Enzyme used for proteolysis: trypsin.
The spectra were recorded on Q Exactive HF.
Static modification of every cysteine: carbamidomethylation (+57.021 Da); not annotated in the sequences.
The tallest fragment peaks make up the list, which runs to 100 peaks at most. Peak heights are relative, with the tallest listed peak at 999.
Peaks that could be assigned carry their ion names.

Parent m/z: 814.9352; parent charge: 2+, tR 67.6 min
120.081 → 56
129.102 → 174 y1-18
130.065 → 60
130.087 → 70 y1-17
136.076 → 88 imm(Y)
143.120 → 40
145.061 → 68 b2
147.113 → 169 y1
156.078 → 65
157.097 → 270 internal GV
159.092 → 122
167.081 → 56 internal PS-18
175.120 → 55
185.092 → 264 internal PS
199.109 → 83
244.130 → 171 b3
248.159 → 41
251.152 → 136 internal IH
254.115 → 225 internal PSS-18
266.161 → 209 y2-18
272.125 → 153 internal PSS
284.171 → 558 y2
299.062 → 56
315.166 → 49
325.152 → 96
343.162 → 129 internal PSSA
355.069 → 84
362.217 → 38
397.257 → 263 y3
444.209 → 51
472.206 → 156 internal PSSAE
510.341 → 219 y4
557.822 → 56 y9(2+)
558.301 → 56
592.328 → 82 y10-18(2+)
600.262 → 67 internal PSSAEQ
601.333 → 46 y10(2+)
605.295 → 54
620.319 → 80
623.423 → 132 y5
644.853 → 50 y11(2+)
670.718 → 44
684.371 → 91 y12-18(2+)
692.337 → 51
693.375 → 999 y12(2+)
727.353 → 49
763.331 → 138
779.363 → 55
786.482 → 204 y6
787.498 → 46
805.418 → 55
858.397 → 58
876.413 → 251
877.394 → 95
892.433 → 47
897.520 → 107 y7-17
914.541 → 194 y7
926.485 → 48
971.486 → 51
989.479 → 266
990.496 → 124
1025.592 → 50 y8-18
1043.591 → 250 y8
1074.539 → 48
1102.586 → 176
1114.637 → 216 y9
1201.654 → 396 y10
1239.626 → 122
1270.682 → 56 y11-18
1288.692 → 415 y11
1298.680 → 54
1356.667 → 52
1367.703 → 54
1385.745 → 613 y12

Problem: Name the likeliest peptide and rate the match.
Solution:
- SGVPSSAEQYLIIHK (very high, 99%)

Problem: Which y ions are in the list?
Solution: y1, y2, y3, y4, y5, y6, y7, y8, y9, y10, y11 and y12.

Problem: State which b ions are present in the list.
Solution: b2 and b3.